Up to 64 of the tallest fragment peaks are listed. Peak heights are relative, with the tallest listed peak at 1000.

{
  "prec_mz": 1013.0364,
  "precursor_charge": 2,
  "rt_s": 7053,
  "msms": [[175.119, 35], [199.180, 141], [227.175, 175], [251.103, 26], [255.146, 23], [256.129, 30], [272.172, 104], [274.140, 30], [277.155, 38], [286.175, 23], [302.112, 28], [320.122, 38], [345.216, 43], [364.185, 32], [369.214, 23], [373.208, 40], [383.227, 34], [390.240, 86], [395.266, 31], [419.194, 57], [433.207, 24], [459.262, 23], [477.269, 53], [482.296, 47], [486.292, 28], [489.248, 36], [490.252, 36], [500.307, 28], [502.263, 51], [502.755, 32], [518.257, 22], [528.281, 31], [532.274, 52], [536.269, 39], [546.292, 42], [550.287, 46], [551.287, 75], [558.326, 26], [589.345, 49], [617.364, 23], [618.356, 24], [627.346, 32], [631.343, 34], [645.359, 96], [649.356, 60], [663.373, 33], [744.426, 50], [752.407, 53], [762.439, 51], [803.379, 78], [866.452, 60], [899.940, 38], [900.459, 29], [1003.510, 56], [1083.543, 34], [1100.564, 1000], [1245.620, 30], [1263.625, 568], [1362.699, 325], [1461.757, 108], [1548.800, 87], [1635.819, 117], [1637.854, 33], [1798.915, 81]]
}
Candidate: ILYSSVVYPHNYGFIPR 99%
PTMs: none | Chemical formula: C98H141N23O24 | Calculated mass: 2024.0520 Da | Intensity explained: 77% | Bonds covered: 13 of 16 | Precursor neutral mass: 2024.058 Da | Order not shown by the fragments: G13-I15
Assigned peaks: 175.12 y1; 272.17 y2; 589.35 y5; 752.41 y6; 866.45 y7; 1003.51 y8; 502.26 y8^2; 1100.56 y9; 1263.63 y10; 1362.70 y11; 1461.76 y12; 1548.80 y13; 1635.82 y14; 1798.92 y15; 899.94 y15^2; 227.18 b2; 390.24 b3; 477.27 b4; 663.37 b6; 762.44 b7; 255.15 y2-NH3; 1083.54 y9-NH3; 459.26 b4-H2O; 546.29 b5-H2O; 645.36 b6-H2O; 744.43 b7-H2O; 199.18 a2; 251.10 YS internal; 256.13 SSV-H2O internal; 274.14 SSV internal; 277.16 LY internal; 286.18 SVV internal; 364.19 LYS internal; 373.21 SSVV internal

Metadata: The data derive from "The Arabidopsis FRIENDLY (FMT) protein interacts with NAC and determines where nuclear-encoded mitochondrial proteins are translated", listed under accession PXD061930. The specimen is from Arabidopsis thaliana. enzyme=trypsin. Instrument used: Q Exactive Plus.